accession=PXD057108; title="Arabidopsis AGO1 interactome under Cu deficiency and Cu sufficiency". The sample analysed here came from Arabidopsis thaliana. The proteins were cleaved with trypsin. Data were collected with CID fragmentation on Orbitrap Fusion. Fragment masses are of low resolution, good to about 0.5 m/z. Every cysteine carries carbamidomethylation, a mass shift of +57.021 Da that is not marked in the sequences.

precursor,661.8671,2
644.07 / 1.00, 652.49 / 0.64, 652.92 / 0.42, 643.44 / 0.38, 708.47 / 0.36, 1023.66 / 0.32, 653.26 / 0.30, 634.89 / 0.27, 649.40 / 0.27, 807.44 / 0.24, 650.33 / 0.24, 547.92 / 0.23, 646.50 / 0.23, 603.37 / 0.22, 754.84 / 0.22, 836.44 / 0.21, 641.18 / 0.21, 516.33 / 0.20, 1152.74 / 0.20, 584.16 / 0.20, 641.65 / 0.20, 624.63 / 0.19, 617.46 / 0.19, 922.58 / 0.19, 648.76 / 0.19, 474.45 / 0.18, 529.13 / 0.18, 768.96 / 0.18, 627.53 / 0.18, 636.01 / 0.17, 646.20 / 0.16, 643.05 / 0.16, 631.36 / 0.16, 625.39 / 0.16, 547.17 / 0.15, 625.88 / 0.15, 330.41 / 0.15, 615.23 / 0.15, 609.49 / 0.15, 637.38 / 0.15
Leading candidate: VAQ[Deamidated]TDVAYTLIK, 0.98
Modifications: deamidation on Q3
Elemental formula: C60H99N13O20
Monoisotopic mass: 1321.7129 Da
Bonds covered: 7 of 11
Observed mass: 1321.720 Da
Residues whose order the peaks leave open: V1-A2, T9-K12
Identified fragments: y4 474.45; b5 516.33; b6 615.23; y5 637.38; p-H2O++ 652.49; y6 708.47; y7 807.44; y8 922.58; y9 1023.66; y10 1152.74